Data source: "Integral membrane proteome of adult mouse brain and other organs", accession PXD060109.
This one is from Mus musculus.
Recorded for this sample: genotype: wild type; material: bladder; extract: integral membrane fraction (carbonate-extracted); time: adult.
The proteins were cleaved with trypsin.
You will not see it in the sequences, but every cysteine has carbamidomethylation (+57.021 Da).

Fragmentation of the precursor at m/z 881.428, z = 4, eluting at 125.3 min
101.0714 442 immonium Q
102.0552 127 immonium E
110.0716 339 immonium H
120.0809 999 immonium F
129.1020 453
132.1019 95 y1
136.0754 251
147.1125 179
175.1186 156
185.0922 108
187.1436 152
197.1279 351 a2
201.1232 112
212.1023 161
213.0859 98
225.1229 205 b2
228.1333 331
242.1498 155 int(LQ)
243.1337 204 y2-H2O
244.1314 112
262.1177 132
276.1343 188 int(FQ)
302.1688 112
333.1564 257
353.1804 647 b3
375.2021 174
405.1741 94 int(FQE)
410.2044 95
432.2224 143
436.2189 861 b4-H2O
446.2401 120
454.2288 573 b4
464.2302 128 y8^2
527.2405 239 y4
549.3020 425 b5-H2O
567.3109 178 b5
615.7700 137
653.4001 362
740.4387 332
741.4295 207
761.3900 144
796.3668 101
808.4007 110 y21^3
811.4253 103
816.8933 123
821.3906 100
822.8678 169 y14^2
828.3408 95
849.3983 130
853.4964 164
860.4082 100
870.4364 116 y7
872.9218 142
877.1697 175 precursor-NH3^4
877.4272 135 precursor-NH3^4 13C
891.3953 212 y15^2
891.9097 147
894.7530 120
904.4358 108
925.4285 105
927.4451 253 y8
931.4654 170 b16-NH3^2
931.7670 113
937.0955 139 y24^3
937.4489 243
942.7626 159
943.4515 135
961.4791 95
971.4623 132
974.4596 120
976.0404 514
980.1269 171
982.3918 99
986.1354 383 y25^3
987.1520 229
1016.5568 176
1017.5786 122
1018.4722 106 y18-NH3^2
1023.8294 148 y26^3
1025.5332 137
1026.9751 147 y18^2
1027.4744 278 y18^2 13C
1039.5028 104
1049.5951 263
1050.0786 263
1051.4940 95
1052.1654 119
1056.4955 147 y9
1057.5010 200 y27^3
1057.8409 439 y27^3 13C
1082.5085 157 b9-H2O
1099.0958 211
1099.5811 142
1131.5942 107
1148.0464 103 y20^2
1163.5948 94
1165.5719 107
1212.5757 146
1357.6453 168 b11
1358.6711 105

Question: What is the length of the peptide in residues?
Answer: The peptide is 30 residues long.

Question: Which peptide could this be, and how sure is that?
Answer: [Gln->pyro-Glu]-QLQTLFQEEKELGTLHTEETQEGSQKHEEL
Match confidence: 0.99